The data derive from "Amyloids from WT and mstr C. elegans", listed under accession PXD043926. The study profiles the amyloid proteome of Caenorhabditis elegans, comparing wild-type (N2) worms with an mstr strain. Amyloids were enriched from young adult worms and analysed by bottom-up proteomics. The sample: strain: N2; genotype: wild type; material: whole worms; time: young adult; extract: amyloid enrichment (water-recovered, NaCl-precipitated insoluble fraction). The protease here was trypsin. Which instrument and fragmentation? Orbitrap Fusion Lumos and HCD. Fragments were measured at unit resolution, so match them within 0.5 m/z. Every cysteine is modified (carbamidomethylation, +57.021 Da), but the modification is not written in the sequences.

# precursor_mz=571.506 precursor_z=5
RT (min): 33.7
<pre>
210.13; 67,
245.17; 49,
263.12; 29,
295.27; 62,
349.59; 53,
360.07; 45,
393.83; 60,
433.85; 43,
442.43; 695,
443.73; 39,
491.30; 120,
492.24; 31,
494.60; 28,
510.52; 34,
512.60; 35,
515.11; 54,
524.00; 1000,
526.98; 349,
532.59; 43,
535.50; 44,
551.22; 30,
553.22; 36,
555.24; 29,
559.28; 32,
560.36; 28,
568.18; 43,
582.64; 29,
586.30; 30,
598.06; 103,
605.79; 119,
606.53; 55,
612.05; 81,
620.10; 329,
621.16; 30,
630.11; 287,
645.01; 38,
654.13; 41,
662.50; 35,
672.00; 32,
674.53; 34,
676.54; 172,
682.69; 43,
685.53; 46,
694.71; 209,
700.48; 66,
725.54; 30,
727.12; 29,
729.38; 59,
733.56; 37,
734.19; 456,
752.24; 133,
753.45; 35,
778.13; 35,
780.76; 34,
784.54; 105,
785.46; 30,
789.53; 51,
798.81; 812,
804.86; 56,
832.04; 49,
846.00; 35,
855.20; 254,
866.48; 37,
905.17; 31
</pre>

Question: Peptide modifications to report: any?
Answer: No, none to report.

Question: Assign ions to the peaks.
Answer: 442.43 (y8²⁺), 491.30 (b9²⁺), 524.00 (y9²⁺), 526.98 (b10²⁺), 559.28 (b5), 586.30 (y5), 620.10 (b11²⁺), 630.11 (y11²⁺ or b6), 676.54 (b12²⁺), 694.71 (y12²⁺), 729.38 (b7), 734.19 (b13²⁺), 752.24 (y13²⁺), 798.81 (b14²⁺), 855.20 (b15²⁺)

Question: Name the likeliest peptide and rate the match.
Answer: SRTLTAVHDAWLDELVYPAEVVGRR
Confidence: 0.99